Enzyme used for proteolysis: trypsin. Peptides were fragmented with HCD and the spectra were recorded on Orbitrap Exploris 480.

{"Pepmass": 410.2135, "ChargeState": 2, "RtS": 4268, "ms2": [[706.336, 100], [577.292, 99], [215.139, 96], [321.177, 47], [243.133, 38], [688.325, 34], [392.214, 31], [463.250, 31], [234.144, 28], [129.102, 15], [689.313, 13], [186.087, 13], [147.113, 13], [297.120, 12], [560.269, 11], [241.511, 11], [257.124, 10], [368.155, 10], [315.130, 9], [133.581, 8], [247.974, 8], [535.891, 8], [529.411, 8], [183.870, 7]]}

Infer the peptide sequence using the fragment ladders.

Charge 2+ and m/z 410.2135 put the neutral mass of the precursor at 818.412 Da.

y ions read from the C-terminal end; the starting point is water plus a proton (19.018):
y1 147.113: +128.095 = K
y2 234.144: +87.031 = S
y3 321.177: +87.033 = S
y4 392.214: +71.037 = A
y5 463.250: +71.036 = A
y6 577.292: +114.042 = N
y7 706.336: +129.044 = E
From: last y ion; to: whole peptide (MH+); difference: 113.08 = L/I

The sequence assigned to this spectrum is IENAASSK, and its computed mass is 818.413 Da. Telling L from I takes more than these masses.

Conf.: very strong
Explained peaks: 129.102 is y1-H2O+; 147.113 is y1+; 186.087 is NA internal; 215.139 is a2+; 234.144 is y2+; 243.133 is b2+; 257.124 is NAA internal; 297.120 is ENA-H2O internal; 315.130 is ENA internal; 321.177 is y3+; 392.214 is y4+; 463.250 is y5+; 560.269 is y6-NH3+; 577.292 is y6+; 688.325 is y7-H2O+; 689.313 is y7-NH3+; 706.336 is y7+